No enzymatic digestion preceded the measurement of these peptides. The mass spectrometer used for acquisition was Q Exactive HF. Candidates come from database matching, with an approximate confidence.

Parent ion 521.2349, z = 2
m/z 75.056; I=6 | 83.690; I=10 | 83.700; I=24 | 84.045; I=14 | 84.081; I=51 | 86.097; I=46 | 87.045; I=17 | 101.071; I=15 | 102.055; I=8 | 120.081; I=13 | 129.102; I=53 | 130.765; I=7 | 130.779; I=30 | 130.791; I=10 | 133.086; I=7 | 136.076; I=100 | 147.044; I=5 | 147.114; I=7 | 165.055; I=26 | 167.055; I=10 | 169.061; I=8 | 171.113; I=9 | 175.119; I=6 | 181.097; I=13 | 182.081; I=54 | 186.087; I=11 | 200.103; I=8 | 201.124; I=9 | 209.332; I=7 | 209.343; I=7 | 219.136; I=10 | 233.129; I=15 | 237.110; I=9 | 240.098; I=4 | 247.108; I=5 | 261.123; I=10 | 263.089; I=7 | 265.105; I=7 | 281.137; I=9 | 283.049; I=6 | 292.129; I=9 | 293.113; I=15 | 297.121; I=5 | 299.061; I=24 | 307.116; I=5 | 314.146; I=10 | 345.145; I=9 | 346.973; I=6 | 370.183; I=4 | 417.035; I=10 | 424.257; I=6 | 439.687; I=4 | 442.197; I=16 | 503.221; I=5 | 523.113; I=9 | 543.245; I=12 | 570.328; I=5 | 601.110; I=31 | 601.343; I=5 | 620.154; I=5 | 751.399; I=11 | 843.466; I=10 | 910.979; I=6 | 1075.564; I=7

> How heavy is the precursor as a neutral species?
Neutral mass: 1040.455 Da; formula: (m/z − 1.00728) × 2.

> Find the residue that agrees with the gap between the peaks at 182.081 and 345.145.
The interval measures 163.064 and matches tyrosine (Y), residue mass 163.063.

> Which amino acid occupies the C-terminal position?
Tyrosine, i.e. Y.

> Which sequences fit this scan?
- GQQGQTPYY - near certain, 99%

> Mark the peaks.
y1 at 182.08 | y2 at 345.15 | y3 at 442.20 | y4 at 543.25 | b2 at 186.09 | b3 at 314.15 | b2-NH3 at 169.06 | b3-NH3 at 297.12 | imm Q-NH3 at 84.05 | imm Q at 101.07 | imm Y at 136.08

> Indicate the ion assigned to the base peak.
m/z 136.076 is assigned as imm Y, that is, the immonium ion of tyrosine.

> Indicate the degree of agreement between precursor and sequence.
Calculation gives m/z 521.2354, hence an error of -1.0 ppm.

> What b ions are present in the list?
b2 and b3.

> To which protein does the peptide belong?
AT-rich interactive domain-containing protein 1A (ARID1A, O14497), residues 463 to 471.